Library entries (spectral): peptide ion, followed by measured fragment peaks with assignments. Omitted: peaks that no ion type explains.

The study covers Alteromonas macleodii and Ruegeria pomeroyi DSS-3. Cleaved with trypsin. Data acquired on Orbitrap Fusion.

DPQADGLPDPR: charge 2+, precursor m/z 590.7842
158.093,4.9% = y1-NH3 / 175.119,27.3% = y1 / 185.091,7.8% = a2 / 195.077,5.4% = b2-H2O / 213.087,6.9% = b2
255.145,6.1% = y2-NH3 / 272.171,100.0% = y2 / 313.150,5.4% = a3 / 323.135,2.3% = b3-H2O / 341.145,7.7% = b3
412.182,5.6% = b4 / 466.241,5.1% = y4-H2O / 840.427,7.3% = y8
Assignment confidence: 0.99

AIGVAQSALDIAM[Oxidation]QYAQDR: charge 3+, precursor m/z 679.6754
157.133,100.0% = a2 / 175.119,87.7% = y1 / 185.128,55.9% = b2 / 228.134,29.2% = internal GVA / 242.149,62.0% = b3
287.133,15.1% = internal AQS / 299.171,14.1% = internal VAQ / 313.223,32.1% = a4 / 341.217,19.2% = b4 / 418.204,30.1% = y3
489.242,80.7% = y4 / 652.302,67.1% = y5 / 681.350,20.3% = b8-NH3 / 763.340,15.6% = y6-NH3 / 780.361,55.4% = y6
926.493,30.3% = b10 / 927.396,24.1% = y7 / 934.435,38.8% = y8-CH4SO / 998.425,26.5% = y8 / 1162.549,15.2% = y10-CH4SO
Assignment confidence: 0.99

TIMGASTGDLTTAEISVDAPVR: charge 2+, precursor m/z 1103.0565
175.119,18.9% = y1 / 187.144,47.9% = a2 / 189.069,6.4% = internal MG / 215.139,30.9% = b2 / 260.106,17.2% = internal MGA
274.102,4.0% = internal TGD / 328.168,4.4% = b3-H2O / 354.214,4.0% = y3-NH3 / 371.240,27.3% = y3 / 373.189,3.2% = internal IMGA
403.197,4.3% = b4 / 442.277,100.0% = y4 / 446.245,4.4% = a5 / 456.227,17.1% = b5-H2O / 474.237,4.6% = b5
543.258,4.2% = b6-H2O / 557.308,25.1% = y5 / 656.375,4.6% = y6 / 743.402,37.5% = y7 / 856.489,25.2% = y8
985.532,29.8% = y9 / 1056.577,24.7% = y10 / 1157.608,43.8% = y11 / 1258.656,53.2% = y12 / 1371.756,19.6% = y13
1372.751,20.0% = y13 13C / 1486.769,14.5% = y14 / 1543.802,38.9% = y15 / 1644.845,29.1% = y16 / 1731.866,32.6% = y17
1732.873,40.3% = y17 13C
Assignment confidence: 0.99

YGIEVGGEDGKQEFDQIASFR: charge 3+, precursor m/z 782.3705
171.113,26.7% = internal GI / 175.119,44.9% = y1 / 186.123,20.7% = internal GK / 215.139,100.0% = internal IE-CO / 221.092,62.8% = b2
243.133,29.4% = internal IE / 244.093,17.4% = internal DQ / 334.175,38.3% = b3 / 359.119,14.5% = internal GGED / 409.218,38.7% = y3
435.224,17.1% = a4 / 463.216,39.3% = b4 / 480.256,74.6% = y4 / 593.339,32.4% = y5 / 704.373,15.9% = y6-NH3
713.357,17.7% = y12++ / 713.858,19.5% = y12++ 13C / 721.398,69.7% = y6 / 836.424,39.1% = y7 / 863.900,13.4% = y15++
864.403,18.3% = y15++ 13C / 883.402,13.6% = y16-H2O++ / 883.906,16.5% = y16-NH3++ / 884.403,20.1% = y16-NH3++ 13C / 892.415,83.1% = y16++
941.948,39.0% = y17++ / 942.449,54.9% = y17++ 13C / 983.493,59.9% = y8 / 997.464,18.4% = y18-H2O++ / 1006.472,28.9% = y18++
1112.535,57.2% = y9 / 1223.572,29.9% = y10-NH3 / 1240.593,57.6% = y10 / 1425.712,15.8% = y12
Assignment confidence: 0.99

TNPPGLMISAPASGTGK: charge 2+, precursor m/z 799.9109
155.081,3.1% = internal PG / 204.134,7.3% = y2 / 216.097,16.5% = b2 / 245.130,1.9% = internal LM / 252.134,3.9% = internal PPG
256.130,1.4% = internal SAP / 268.165,4.0% = internal PGL / 305.181,3.9% = y3 / 313.151,1.4% = b3 / 362.202,3.6% = y4
365.217,6.6% = internal PPGL / 399.204,4.0% = internal PGLM / 449.233,6.5% = y5 / 496.261,8.1% = internal PPGLM / 599.318,1.9% = y7-H2O
609.338,4.4% = internal PPGLMI / 617.324,19.8% = y7 / 643.842,6.7% = y14++ / 670.353,1.2% = y8-H2O / 683.359,7.4% = y15-H2O++
688.365,6.2% = y8 / 692.366,100.0% = y15++ / 775.392,11.5% = y9 / 888.480,7.3% = y10 / 1019.518,9.6% = y11
1189.621,4.3% = y13 / 1286.666,13.3% = y14 / 1383.736,5.3% = y15
Assignment confidence: 0.99